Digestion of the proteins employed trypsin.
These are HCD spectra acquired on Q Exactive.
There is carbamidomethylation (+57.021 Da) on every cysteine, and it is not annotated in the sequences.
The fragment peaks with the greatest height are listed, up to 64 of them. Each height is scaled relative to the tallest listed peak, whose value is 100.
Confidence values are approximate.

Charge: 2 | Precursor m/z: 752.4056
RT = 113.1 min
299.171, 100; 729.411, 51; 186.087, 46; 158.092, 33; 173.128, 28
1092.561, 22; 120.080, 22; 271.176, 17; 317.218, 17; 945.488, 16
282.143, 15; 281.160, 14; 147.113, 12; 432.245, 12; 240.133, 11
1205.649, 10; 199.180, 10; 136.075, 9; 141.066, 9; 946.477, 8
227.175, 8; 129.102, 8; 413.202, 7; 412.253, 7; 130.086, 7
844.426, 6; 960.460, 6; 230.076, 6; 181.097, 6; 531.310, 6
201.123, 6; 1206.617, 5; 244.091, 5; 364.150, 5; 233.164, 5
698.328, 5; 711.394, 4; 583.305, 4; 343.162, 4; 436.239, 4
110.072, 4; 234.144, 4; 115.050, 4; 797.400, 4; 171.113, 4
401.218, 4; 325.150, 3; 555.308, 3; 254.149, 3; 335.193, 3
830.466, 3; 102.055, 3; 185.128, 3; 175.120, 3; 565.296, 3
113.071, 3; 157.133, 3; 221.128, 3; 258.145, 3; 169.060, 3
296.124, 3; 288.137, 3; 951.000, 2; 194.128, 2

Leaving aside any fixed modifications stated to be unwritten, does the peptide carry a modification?
No, none to report.

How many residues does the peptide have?
A total of 14 residues.

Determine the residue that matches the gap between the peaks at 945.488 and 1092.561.
The peaks are 147.073 apart, matching phenylalanine (F) with residue mass 147.068.

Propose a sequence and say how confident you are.
NALLFTDPTVDGLK - almost certain, 99%

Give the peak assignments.
147.11: y1 +K
317.22: y3 +GL
432.25: y4 +D
531.31: y5 +V
729.41: y7 +PT
945.49: y9 +TD
1092.56: y10 +F
1205.65: y11 +L
186.09: b2 +NA
299.17: b3 +L
412.25: b4 +L
129.10: y1-H2O
130.09: y1-NH3
169.06: b2-NH3
281.16: b3-H2O
282.14: b3-NH3
158.09: a2
271.18: a3
157.13: internal AL-CO
171.11: internal GL
173.13: internal TV-CO
185.13: internal AL
199.18: internal LL-CO
201.12: internal TV
227.18: internal LL
364.15: internal FTD
413.20: internal DPTV
583.31: internal PTVDGL
120.08: imm. F

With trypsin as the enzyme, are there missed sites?
No.

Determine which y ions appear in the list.
y1, y3, y4, y5, y7, y9, y10 and y11.

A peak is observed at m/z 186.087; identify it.
The ion observed at m/z 186.087 is b2. It represents the first 2 residues (NA), charge 1+.